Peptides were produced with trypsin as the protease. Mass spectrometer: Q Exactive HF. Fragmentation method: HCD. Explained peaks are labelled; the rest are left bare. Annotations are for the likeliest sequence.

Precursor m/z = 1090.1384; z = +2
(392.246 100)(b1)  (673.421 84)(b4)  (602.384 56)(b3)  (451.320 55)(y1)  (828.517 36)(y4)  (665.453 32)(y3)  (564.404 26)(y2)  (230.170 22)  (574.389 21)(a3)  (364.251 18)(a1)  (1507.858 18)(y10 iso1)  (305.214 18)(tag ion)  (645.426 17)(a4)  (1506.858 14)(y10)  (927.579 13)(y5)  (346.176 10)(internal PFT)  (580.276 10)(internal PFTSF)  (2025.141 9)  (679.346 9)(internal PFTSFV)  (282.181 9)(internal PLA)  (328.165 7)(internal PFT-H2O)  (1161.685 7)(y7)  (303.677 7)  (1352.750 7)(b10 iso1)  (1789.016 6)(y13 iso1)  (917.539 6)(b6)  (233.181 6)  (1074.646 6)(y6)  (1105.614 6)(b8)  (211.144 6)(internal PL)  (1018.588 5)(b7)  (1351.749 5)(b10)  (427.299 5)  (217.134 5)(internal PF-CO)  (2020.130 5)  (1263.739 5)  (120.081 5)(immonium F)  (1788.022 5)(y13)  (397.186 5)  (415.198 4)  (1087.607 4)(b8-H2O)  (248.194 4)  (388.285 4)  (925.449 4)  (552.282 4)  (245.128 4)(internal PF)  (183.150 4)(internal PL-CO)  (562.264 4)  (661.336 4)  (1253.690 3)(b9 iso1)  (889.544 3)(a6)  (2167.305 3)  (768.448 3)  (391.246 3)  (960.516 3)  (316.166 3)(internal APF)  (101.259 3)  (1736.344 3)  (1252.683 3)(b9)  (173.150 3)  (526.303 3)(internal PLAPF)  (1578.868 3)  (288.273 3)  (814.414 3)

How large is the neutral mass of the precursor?
2178.262 Da, i.e. (m/z − 1.00728) × 2.

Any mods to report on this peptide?
Yes, it carries a TMTpro tag on the N-terminus and a TMTpro tag on K14.

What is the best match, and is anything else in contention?
(+304.21)-SPLAPFTSFVYTIK(+304.21) 99%

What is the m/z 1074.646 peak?
m/z 1074.646: y6, the last 6 residues (FVYTIK), charge 1+.

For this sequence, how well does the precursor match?
That is an error of +1.7 ppm, since the calculated m/z is 1090.1366.

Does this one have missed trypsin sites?
Zero missed sites.

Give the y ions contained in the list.
y1, y2, y3, y4, y5, y6, y7, y10 and y13.